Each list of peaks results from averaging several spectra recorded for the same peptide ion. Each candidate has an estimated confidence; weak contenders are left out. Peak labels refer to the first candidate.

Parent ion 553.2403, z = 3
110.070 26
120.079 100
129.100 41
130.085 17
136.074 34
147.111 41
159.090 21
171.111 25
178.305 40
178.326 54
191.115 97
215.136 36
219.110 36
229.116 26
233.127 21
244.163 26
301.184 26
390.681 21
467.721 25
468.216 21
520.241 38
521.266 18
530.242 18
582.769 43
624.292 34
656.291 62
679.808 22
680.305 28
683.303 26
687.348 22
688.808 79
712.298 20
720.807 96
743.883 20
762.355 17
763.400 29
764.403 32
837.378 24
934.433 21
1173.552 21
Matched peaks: 520.24: y6; 683.30: y7; 390.68: y8++; 837.38: y9; 934.43: y10; 467.72: y10++; 762.36: y8-H2O; 136.07: Imm-Y; 159.09: Imm-W; 468.22: y10++ iso1
Rank 1: AGYDMWPGPYGSGGSR
Estimated confidence: 90%
Modified residues: none
Calculated monoisotopic mass: 1656.6991 Da
Bond coverage: 5 of 15
Stretches of unproven order: A1-W6, G11-R16

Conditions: The sample under study is from Escherichia coli. MS2 fragmentation method: HCD.